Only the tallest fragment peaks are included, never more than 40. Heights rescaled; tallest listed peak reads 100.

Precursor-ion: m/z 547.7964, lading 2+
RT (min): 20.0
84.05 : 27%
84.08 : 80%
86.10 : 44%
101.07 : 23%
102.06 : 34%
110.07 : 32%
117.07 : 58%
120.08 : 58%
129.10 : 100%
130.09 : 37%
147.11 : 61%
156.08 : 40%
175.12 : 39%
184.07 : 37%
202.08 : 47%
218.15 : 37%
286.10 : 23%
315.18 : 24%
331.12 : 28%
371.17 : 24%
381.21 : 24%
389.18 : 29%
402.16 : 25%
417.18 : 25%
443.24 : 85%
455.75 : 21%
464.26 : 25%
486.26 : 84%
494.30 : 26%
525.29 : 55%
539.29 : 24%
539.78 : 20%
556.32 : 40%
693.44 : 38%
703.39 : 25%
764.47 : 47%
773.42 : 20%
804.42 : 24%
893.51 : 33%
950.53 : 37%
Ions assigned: 147.11 is y1; 218.15 is y2; 381.21 is y3; 494.30 is y4; 693.44 is y6; 764.47 is y7; 893.51 is y8; 950.53 is y9; 202.08 is b2; 331.12 is b3; 402.16 is b4; 129.10 is y1-H2O; 130.09 is y1-NH3; 184.07 is b2-H2O; 117.07 is a1; 539.29 is p-NH3 2+; 84.05 is imm E-H2O; 84.08 is imm K-NH3; 86.10 is imm L/I; 102.06 is imm E
Peptide: (+57.02)-SGEAAKIYAK
Probability correct: 0.90
Also possible: none close
Mods: carbamidomethylation on the N-terminus; Mass error: +1.3 ppm; Intensity explained: 54%; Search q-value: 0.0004; Neutral mass: 1093.578 Da; Order not shown by the fragments: A5-K6

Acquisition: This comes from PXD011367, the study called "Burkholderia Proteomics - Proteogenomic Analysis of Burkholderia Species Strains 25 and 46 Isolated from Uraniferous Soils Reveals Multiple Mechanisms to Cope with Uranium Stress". Organism of origin: Burkholderia sp. H5.7(2011). Sample details: strain: SRS-46; genome: SAMN08567954; material: cells; treatment: uranyl nitrate; dose: 1000 µM uranium; time: 1 day; medium: 4 M medium with 0.04% yeast extract. Protein digestion was performed with trypsin. Mass spectrometer: Q Exactive.